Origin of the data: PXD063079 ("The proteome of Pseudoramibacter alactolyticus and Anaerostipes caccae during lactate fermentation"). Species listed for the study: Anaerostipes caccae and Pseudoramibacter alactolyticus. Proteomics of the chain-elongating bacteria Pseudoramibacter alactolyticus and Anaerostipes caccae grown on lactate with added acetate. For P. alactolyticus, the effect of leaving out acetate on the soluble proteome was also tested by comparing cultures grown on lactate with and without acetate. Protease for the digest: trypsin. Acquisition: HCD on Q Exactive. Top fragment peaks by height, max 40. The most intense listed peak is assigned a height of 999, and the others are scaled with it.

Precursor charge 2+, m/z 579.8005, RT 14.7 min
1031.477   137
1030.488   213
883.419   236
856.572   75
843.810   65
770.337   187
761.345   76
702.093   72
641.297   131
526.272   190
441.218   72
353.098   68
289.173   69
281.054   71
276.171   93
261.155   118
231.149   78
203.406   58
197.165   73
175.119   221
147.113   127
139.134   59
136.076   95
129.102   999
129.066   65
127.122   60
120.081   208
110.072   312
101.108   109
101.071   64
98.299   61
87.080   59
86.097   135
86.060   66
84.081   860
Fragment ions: 147.11 is y(1)+ | 261.16 is y(3)+ | 526.27 is y(6)+ | 641.30 is y(7)+ | 770.34 is y(8)+ | 883.42 is y(9)+ | 1030.49 is y(10)+ | 276.17 is b(2)+ | 129.10 is y(1)-H2O+ | 441.22 is b(8)-NH3++ | 101.11 is a(1)+ | 84.08 is immonium K-NH3 | 86.10 is immonium L/I | 110.07 is immonium H | 120.08 is immonium F
Top candidate: KFIEN(+0.98)GAHGGK
Match probability: 99%
PTMs: deamidation on N5
Molecular formula: C51H79N15O16
Calculated monoisotopic mass: 1157.5829 Da
Share of listed intensity explained: 71%
Measured neutral mass: 1157.586 Da
Order not shown by the fragments: G6-H8